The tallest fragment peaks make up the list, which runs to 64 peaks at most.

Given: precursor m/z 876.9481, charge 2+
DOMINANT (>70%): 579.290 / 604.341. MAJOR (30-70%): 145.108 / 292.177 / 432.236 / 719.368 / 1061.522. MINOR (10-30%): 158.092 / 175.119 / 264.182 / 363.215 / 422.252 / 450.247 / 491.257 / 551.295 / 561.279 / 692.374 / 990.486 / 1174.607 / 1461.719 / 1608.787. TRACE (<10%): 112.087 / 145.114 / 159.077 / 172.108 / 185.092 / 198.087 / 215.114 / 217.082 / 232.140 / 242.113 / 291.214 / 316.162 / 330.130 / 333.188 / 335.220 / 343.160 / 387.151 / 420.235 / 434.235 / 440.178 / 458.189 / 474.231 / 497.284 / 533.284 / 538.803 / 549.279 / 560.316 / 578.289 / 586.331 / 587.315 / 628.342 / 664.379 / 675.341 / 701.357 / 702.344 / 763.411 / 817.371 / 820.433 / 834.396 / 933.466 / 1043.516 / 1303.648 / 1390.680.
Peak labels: y6 at 604.341, b4 at 579.290, y7 at 719.368, y11 at 1061.522, b1 at 292.177, intact tag at 145.108, b3-H2O at 432.236, b4-H2O at 561.279, b3 at 450.247, y1 at 175.119, y10 at 990.486, a4 at 551.295, b5 at 692.374, y12 at 1174.607, b2 at 363.215, a1 at 264.182, y1-NH3 at 158.092, y5 at 491.257, y15 at 1461.719, a3 at 422.252, y14 at 1390.680, y3-NH3 at 316.162, b6 at 763.411, y8 at 834.396, y3 at 333.188, y2 at 232.140, b7 at 820.433, y6-H2O at 586.331, y13 at 1303.648, y5-NH3 at 474.231, y2-NH3 at 215.114, a5 at 664.379, y4 at 434.235, y7-H2O at 701.357, y9 at 933.466, y6-NH3 at 587.315, a2 at 335.220, R-NH3 immonium at 112.087, GVDD internal at 387.151, y7-NH3 at 702.344, AS internal at 159.077, SE internal at 217.082, AGVD internal at 343.160, VDD internal at 330.130, y8-NH3 at 817.371, y11-H2O at 1043.516
Peptide matches:
1. [+144.1021]-FASEIAGVDDLGTTGR	very strong, 99%
Mods: an iTRAQ 4-plex tag on the N-terminus
Calculated monoisotopic mass: 1751.8812 Da
Mass error: +0.3 ppm
Bond coverage: 15 of 15
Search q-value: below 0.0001
Organism: Mus musculus
Neutral mass: 1751.882 Da
Order not fixed by the main ion series: none

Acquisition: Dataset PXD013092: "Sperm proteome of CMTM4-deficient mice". The biological material was derived from Mus musculus. Conditions of this sample: material: sperm; itraq mix: Cmtm4 knockout and wild type. Enzymatic digestion was performed using trypsin. The spectra were recorded on Q Exactive.